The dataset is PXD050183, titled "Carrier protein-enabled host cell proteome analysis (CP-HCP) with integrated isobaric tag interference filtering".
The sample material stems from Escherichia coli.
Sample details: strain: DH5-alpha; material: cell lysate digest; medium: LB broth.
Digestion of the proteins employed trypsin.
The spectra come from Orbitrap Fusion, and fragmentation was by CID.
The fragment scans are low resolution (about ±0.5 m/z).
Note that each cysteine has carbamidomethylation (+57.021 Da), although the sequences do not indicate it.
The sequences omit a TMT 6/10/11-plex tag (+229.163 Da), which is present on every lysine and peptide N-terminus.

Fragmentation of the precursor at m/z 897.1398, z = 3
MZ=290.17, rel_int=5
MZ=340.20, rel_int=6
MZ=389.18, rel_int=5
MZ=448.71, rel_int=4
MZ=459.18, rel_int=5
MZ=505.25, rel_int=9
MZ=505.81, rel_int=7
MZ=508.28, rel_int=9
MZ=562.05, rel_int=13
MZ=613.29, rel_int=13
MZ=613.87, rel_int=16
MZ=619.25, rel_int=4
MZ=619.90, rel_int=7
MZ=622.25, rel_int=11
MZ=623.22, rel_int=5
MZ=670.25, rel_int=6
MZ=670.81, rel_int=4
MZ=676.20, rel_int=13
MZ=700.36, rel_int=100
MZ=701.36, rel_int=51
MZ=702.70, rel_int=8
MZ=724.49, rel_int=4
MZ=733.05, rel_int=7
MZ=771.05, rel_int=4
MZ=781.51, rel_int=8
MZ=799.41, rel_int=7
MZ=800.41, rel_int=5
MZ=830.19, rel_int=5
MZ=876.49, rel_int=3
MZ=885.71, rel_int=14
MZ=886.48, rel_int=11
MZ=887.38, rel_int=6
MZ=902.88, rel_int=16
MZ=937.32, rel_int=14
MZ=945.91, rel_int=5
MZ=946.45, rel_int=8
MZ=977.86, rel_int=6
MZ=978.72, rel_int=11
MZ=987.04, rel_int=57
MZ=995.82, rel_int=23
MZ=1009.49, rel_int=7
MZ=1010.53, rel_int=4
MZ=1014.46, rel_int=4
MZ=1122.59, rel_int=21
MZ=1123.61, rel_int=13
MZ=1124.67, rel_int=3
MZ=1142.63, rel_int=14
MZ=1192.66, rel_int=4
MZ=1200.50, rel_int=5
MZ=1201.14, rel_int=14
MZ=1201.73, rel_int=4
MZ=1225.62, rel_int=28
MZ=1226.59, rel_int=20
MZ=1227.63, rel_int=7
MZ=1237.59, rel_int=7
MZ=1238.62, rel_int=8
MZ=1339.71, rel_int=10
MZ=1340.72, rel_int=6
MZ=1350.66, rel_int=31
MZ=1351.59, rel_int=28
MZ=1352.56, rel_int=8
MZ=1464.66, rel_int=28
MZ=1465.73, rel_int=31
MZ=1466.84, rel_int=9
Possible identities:
- DNPPQDLIDLNPNQSVPTLVDR (99%)
Mods: only the fixed ones
Molecular formula: C113[13C]4H190N31[15N]O40
Theoretical neutral mass: 2688.3922 Da
Precursor mass error: +2.0 ppm
Source protein: Stringent starvation protein A (sspA, P0ACA5)
Organism: Escherichia coli
Stretches of unproven order: D1-N2, P3-L7, P12-N13, P17-L19, D21-R22
Matched peaks: y2 (290.17), y3 (389.18), b2 (459.18), b7²⁺ (505.25), y9²⁺ (508.28), y11²⁺ (613.29), y12²⁺ (670.25), y6 (700.36), y6 isotope (701.36), b11²⁺ (733.05), y7 (799.41), y8 (886.48), y8 isotope (887.38), b14²⁺ (902.88), b16²⁺ (995.82), b7 (1009.49), b7 isotope (1010.53), y9 (1014.46), b8 (1122.59), b8 isotope (1123.61), y11 (1225.62), y11 isotope (1226.59), b9 (1237.59), y12 (1339.71), y12 isotope (1340.72), b10 (1350.66), b10 isotope (1351.59), b11 (1464.66), b11 isotope (1465.73)